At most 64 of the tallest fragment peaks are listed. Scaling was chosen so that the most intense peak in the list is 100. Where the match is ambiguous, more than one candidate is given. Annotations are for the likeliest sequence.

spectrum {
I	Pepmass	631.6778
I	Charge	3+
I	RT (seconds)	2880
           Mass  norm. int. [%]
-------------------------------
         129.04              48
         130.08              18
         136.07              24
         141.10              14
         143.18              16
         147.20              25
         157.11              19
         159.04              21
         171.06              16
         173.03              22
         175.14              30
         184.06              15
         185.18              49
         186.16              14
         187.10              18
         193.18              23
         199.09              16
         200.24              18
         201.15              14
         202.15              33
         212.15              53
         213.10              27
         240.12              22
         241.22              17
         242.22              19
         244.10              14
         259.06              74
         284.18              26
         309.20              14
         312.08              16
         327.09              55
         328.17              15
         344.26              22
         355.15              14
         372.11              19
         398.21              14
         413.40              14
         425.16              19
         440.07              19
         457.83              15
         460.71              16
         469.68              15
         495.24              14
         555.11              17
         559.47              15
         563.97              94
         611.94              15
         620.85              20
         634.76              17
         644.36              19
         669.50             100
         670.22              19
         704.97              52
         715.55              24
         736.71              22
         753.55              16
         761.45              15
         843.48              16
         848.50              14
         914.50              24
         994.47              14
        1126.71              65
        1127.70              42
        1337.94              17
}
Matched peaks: 147.20 y1; 644.36 y5; 715.55 y6; 843.48 y7; 914.50 y8; 457.83 y8^2+; 1126.71 y10; 563.97 y10^2+; 620.85 y11^2+; 669.50 y12^2+; 704.97 y13^2+; 761.45 y14^2+; 202.15 b2; 259.06 b3; 372.11 b4; 611.94 y11-18^2+; 184.06 b2-18; 185.18 b2-17; 242.22 b3-17; 344.26 a4 or y9^3+; 1127.70 y10 isotope
Proposed sequence: SNGLLAPNPDAQAEVLRK
ID confidence: almost certain, 99%
Chemical formula: C81H137N25O27
Mass error: -0.0 ppm
Explained intensity: 47%
Bond coverage: 12 of 17
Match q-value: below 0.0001
Observed mass: 1892.012 Da

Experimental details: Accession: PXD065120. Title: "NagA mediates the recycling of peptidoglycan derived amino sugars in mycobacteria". Derived from Mycolicibacterium smegmatis. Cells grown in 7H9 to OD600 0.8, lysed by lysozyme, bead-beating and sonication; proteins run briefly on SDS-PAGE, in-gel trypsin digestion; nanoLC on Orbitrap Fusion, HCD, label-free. Recorded for this sample: material: whole cells; medium: Middlebrook 7H9; time: mid-exponential phase (OD600 0.8); genotype: wild type. Enzyme used for proteolysis: trypsin. Source instrument: Orbitrap Fusion. MS2 resolution: low (0.5 m/z tolerance).